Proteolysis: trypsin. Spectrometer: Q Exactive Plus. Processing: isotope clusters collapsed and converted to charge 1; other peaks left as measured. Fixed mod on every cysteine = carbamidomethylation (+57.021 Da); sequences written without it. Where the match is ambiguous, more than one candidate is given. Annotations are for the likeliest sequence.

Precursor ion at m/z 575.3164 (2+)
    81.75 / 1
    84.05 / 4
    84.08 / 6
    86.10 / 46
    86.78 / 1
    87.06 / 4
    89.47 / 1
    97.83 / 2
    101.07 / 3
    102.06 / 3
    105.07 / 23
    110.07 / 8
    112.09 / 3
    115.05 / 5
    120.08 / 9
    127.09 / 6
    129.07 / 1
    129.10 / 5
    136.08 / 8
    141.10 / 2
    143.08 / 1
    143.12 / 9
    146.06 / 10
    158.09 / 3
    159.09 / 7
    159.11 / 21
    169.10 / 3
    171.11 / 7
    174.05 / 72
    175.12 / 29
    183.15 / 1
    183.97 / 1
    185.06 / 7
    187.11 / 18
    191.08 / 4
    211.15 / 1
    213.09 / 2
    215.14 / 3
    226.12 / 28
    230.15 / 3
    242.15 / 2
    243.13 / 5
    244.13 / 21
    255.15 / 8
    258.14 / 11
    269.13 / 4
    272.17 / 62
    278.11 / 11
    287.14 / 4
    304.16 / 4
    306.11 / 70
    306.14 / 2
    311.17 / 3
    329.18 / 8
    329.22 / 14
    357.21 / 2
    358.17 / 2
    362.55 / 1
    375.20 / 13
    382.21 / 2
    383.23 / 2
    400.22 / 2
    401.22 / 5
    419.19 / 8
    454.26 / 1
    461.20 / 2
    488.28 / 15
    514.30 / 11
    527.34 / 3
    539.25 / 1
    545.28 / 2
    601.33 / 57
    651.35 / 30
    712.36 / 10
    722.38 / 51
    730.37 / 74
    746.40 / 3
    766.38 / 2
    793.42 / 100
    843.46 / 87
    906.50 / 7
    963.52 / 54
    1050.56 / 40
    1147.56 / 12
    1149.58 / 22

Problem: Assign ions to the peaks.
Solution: imm E-H2O at 84.05; imm L/I at 86.10; imm E at 102.06; imm R-NH3 at 112.09; imm Y at 136.08; int. AA at 143.08; int. GL-CO at 143.12; y1-NH3 at 158.09; a2 at 159.11; b2-H2O at 169.10; int. GL at 171.11; y1 at 175.12; b2 at 187.11; b3-H2O at 226.12; int. GLA at 242.15; b3 at 244.13; int. SGL at 258.14; y2-NH3 at 287.14; y2 at 304.16; int. AAY at 306.14; int. SGLA at 329.18; a4 at 329.22; b4 at 357.21; y3-NH3 at 358.17; y3 at 375.20; y4 at 488.28; y5 at 651.35; y6 at 722.38; y7 at 793.42; y8 at 906.50; y9 at 963.52; y10 at 1050.56

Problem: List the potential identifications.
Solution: VSGLAAYIAER
Posterior probability: 99%

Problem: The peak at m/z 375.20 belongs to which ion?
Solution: At m/z 375.20 the ion is y3, which denotes the last 3 residues (AER), charge 1+.

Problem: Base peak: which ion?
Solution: m/z 793.42 is assigned as y7, that is, the last 7 residues (AAYIAER), charge 1+.

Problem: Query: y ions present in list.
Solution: y1, y2, y3, y4, y5, y6, y7, y8, y9 and y10.